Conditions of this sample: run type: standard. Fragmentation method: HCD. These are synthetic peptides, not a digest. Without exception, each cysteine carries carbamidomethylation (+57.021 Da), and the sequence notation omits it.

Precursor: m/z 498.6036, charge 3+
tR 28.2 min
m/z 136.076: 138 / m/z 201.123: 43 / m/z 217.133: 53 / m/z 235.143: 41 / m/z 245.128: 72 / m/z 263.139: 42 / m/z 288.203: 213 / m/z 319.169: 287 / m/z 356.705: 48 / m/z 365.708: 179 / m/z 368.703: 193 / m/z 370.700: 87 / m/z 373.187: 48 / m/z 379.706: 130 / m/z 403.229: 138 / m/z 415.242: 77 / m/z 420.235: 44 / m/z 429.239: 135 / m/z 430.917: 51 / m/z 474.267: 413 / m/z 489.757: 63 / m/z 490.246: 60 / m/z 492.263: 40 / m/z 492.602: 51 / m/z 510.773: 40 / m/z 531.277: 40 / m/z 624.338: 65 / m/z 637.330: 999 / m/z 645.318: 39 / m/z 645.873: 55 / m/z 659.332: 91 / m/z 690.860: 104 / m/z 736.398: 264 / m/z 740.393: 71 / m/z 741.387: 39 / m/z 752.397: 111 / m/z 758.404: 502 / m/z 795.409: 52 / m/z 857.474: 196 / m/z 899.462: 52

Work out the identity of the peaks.
y(2) +IR 288.203, y(3) +D 403.229, y(4) +A 474.267, y(5) +Y 637.330, y(5)^2 319.169, y(6) +V 736.398, y(6)^2 368.703, y(12)^2 690.860, b(6) 659.332, b(7) +V 758.404, b(7)^2 379.706, b(8) +V 857.474, b(8)^2 429.239, b(9)^2 +Y 510.773, b(7)-18 740.393, b(7)-18^2 370.700, b(8)-18^2 420.235, prec-18^3 492.602, int(VY-28) 235.143, int(VY) 263.139, immonium Y 136.076

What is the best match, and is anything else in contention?
1) INKSESVVYADIR: 99%

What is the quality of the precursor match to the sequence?
The theoretical m/z is 498.6035, which gives an error of +0.3 ppm.

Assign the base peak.
The peak at m/z 637.330 is assigned to y(5), which represents the last 5 residues (YADIR), charge 1+.

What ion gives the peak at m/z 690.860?
It is y(12)^2 at m/z 690.860: the last 12 residues (NKSESVVYADIR), charge 2+.

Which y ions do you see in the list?
y2, y3, y4, y5, y6 and y12.